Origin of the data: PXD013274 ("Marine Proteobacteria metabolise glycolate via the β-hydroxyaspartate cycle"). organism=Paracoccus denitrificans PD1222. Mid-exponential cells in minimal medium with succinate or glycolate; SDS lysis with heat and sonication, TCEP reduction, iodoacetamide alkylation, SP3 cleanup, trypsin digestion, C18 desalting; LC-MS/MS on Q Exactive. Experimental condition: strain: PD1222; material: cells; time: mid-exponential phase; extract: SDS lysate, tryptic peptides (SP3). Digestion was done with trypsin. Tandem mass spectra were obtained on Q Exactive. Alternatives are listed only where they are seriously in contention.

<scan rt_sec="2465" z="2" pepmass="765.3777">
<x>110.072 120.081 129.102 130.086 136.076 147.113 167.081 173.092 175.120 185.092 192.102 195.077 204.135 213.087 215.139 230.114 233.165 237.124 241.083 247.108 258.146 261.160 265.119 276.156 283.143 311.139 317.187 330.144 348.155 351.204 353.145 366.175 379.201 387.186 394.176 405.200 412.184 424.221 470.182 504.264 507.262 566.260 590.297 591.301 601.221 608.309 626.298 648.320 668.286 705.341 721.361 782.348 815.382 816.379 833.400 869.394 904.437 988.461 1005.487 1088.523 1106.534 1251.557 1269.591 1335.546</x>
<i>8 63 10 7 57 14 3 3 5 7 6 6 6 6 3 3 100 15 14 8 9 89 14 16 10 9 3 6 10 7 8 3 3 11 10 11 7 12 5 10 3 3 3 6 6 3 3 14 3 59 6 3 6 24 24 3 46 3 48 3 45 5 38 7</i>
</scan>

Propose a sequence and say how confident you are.
- LFYTTAQGGSVEEK	0.99

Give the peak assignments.
120.081 -> imm F | 129.102 -> y(1)-H2O | 130.086 -> y(1)-NH3 | 136.076 -> imm Y | 147.113 -> y(1) | 173.092 -> int. TA | 233.165 -> a(2) | 237.124 -> int. YT-CO | 247.108 -> int. YT-H2O | 258.146 -> y(2)-H2O | 261.160 -> b(2) | 265.119 -> int. YT | 276.156 -> y(2) | 283.143 -> int. FY-CO | 311.139 -> int. FY | 387.186 -> y(3)-H2O | 394.176 -> int. FYT-H2O | 405.200 -> y(3) | 412.184 -> int. FYT | 424.221 -> b(3) | 504.264 -> y(4) | 507.262 -> b(4)-H2O | 591.301 -> y(5) | 608.309 -> b(5)-H2O | 626.298 -> y(12)-H2O²⁺ | 648.320 -> y(6) | 705.341 -> y(7) | 815.382 -> y(8)-H2O | 816.379 -> y(8)-NH3 | 833.400 -> y(8) | 904.437 -> y(9) | 988.461 -> y(10)-NH3 | 1005.487 -> y(10) | 1088.523 -> y(11)-H2O | 1106.534 -> y(11) | 1269.591 -> y(12)